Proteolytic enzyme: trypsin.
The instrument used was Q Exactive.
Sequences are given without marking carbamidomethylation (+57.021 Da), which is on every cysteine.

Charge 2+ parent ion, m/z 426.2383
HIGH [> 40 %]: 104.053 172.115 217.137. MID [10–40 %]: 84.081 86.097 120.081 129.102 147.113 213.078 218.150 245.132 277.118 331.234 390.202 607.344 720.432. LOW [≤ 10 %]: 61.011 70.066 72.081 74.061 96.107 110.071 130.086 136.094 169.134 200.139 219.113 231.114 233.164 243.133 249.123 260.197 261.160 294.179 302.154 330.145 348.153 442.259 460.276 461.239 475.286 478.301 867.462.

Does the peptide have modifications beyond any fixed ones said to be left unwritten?
No, none to report.

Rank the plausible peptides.
MLFELAK, 0.99

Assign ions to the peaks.
a(2) = 217.137; imm M = 104.053; imm L/I = 86.097; y(5) = 607.344; int FE = 277.118; int LFE = 390.202; y(3) = 331.234; y(1) = 147.113; y(2) = 218.150; y(1)-H2O = 129.102; imm F = 120.081; imm K-NH3 = 84.081; y(6) = 720.432; b(2) = 245.132; y(4) = 460.276; y(1)-NH3 = 130.086; int FELA = 461.239; int LF = 261.160; int LF-CO = 233.164; int FE-CO = 249.123; y(2)-H2O = 200.139; int EL = 243.133; y(4)-H2O = 442.259

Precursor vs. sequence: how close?
The error is -0.3 ppm, given a calculated m/z of 426.2384.

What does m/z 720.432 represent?
m/z 720.432 is due to y(6), that is, the last 6 residues (LFELAK), charge 1+.

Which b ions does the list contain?
b2.

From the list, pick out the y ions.
y1, y2, y3, y4, y5 and y6.